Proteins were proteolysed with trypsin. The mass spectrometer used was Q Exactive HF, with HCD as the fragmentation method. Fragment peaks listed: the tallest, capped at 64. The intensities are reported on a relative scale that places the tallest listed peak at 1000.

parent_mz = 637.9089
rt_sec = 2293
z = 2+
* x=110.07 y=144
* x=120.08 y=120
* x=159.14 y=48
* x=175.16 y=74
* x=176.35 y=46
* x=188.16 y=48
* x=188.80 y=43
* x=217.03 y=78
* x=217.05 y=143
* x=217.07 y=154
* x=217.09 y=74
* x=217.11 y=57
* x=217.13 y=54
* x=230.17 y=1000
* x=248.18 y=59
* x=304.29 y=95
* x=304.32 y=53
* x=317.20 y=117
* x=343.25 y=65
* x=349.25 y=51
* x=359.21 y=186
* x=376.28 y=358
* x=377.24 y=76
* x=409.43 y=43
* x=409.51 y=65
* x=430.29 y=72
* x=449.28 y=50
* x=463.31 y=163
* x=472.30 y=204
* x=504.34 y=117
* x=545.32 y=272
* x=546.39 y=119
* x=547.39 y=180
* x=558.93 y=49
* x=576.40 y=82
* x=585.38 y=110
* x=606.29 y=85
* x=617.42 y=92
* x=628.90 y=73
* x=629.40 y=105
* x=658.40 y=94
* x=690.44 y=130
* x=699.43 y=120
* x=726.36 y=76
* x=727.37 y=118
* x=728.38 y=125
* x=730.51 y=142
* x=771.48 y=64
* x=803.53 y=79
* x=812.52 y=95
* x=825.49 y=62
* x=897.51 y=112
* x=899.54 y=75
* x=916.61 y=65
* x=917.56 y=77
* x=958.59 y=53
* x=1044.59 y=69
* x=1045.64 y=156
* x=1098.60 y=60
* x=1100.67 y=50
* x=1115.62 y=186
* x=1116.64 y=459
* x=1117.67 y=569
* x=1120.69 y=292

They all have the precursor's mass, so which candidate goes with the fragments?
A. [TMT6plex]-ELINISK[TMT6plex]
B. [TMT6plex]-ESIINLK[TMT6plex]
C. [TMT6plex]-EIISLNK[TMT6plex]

It is A, [TMT6plex]-ELINISK[TMT6plex]. Counting the matched b and y ions gives 12 for A, 4 for B and 8 for C.

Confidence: 0.99
Identified fragments: whole tag (230.17); b1 (359.21); y1 (376.28); y2 (463.31); b2 (472.30); y3 (576.40); b3 (585.38); p-H2O 2+ (628.90); p-NH3 2+ (629.40); y4 (690.44); b4 (699.43); y5 (803.53); b5 (812.52); b6 (899.54); y6 (916.61)